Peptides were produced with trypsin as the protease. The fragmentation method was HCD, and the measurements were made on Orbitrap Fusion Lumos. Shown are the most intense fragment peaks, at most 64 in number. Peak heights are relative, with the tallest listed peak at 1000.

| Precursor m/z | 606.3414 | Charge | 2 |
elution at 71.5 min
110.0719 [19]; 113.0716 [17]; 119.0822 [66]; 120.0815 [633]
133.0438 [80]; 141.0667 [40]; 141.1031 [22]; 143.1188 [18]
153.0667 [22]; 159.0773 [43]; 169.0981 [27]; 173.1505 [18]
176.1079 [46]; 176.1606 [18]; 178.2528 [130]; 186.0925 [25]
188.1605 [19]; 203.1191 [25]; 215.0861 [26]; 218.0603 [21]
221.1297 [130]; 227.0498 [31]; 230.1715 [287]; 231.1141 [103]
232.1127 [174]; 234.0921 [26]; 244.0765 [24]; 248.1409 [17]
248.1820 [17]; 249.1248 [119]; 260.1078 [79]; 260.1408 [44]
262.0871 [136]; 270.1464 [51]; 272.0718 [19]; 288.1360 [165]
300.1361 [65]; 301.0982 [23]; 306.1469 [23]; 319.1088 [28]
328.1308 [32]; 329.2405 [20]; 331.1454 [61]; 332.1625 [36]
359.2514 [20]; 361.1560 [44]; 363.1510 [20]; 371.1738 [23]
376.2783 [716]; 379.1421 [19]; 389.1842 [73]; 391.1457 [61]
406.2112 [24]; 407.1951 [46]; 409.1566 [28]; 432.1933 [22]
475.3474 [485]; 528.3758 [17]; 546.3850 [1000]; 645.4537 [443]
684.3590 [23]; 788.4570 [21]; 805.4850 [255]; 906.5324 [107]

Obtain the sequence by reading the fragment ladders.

At charge 2+, a precursor m/z of 606.3414 gives a neutral mass of 1210.668 Da.

The y series goes from the C-terminus, and its starting value is water plus a proton (19.018):
y1 376.2783: +357.2605 = K(+229.16)
y2 475.3474: +99.0691 = V
y3 546.3850: +71.0376 = A
y4 645.4537: +99.0687 = V
y5 805.4850: +160.0313 = C(+57.02)
y6 906.5324: +101.0474 = T
Spacing between the final y ion and MH+: 305.14 = an unassigned stretch

b ions, from the N-terminus, starting at a proton (1.007):
b2 159.0773: +158.0700 = a gap, perhaps A + S, or G + T
b3 306.1469: +147.0696 = F
b4 407.1951: +101.0482 = T

Result: <gap 158.0700>FTC(+57.02)VAVK(+229.16), incomplete where a mass is shown.

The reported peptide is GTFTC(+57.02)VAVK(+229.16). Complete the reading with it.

158.0700 Da is GT, whose residues add up to 158.069.
Its calculated mass is 1210.658 Da, and the precursor gives 1210.668.

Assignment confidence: very high
Fragment annotation:
y1	376.28
y2	475.35
y3	546.39
y4	645.45
y5	805.49
y6	906.53
b2	159.08
b3	306.15
b4	407.20
y1-NH3	359.25
y3-H2O	528.38
y5-NH3	788.46
b2-H2O	141.07
b3-H2O	288.14
b4-H2O	389.18
int TF-CO	221.13
int TF-H2O	231.11
int C(+57.02)V-CO	232.11
int TC(+57.02)-CO	234.09
int TC(+57.02)-H2O	244.08
int TF	249.12
int C(+57.02)V	260.11
int TC(+57.02)	262.09
int C(+57.02)VA	331.15
int TC(+57.02)V	361.16
int FTC(+57.02)-H2O	391.15
int FTC(+57.02)	409.16
int TC(+57.02)VA	432.19
imm(F)	120.08
imm(C(cam))	133.04
intact tag	230.17